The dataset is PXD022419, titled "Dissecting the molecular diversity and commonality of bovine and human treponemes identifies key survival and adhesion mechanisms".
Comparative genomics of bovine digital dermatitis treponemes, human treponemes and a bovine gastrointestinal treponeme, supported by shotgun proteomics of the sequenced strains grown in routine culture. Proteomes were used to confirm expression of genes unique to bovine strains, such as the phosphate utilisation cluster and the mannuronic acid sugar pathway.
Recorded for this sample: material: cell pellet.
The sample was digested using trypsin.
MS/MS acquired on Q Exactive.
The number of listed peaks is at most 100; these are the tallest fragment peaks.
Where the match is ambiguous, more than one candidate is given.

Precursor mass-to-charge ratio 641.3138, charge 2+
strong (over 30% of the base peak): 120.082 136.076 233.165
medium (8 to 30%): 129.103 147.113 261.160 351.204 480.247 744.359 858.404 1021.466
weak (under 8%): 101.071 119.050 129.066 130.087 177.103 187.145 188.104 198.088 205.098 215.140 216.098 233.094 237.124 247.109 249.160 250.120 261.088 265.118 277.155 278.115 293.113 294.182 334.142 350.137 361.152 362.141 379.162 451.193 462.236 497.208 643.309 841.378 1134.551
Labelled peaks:
  147.113 y1 +K
  294.182 y2 +F
  351.204 y3 +G
  480.247 y4 +E
  643.309 y5 +Y
  744.359 y6 +T
  858.404 y7 +N
  1021.466 y8 +Y
  1134.551 y9 +L
  261.160 b2 +FL
  129.103 y1-H2O
  130.087 y1-NH3
  277.155 y2-NH3
  462.236 y4-H2O
  841.378 y7-NH3
  233.165 a2
  177.103 internal GF-CO
  188.104 internal NT-CO
  198.088 internal NT-H2O
  205.098 internal GF
  216.098 internal NT
  237.124 internal TY-CO
  247.109 internal TY-H2O
  250.120 internal YN-CO
  265.118 internal TY
  278.115 internal YN
  293.113 internal YE
  334.142 internal EGF
  350.137 internal YEG
  361.152 internal YNT-H2O
  379.162 internal YNT
  497.208 internal YEGF
  120.082 Imm-F
  136.076 Imm-Y
Proposed sequence: FLYNTYEGFK (0.99)
Modified residues: none
Mass error: +4.1 ppm